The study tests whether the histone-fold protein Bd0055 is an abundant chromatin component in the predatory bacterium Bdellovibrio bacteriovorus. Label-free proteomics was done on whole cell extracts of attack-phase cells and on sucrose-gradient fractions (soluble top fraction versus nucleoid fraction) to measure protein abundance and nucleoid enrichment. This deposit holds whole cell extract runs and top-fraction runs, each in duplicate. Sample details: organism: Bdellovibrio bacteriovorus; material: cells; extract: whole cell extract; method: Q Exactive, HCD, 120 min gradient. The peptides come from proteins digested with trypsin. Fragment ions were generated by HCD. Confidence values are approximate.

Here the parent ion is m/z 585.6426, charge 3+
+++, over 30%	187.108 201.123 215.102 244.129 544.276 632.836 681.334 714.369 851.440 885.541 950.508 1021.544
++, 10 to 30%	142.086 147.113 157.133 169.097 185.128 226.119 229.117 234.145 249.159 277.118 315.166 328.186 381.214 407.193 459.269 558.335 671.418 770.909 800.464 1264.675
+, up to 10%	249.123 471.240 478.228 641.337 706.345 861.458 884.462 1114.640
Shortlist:
- VDLYGK(cm)AVGLHYFSK (prob. 0.75)
- something unlisted (prob. 0.25)
Measured neutral mass: 1753.906 Da
Assignments: 147.113 [y1]; 234.145 [y2]; 381.214 [y3]; 544.276 [y4]; 681.334 [y5]; 851.440 [y7]; 950.508 [y8]; 1021.544 [y9]; 1264.675 [y11]; 632.836 [y11++]; 714.369 [y12++]; 770.909 [y13++]; 215.102 [b2]; 328.186 [b3]; 187.108 [a2]; 201.123 [internal DL-CO]; 229.117 [internal DL]; 244.129 [internal GK(cm)]; 315.166 [internal GK(cm)A]; 407.193 [internal YGK(cm)]; 478.228 [internal YGK(cm)A]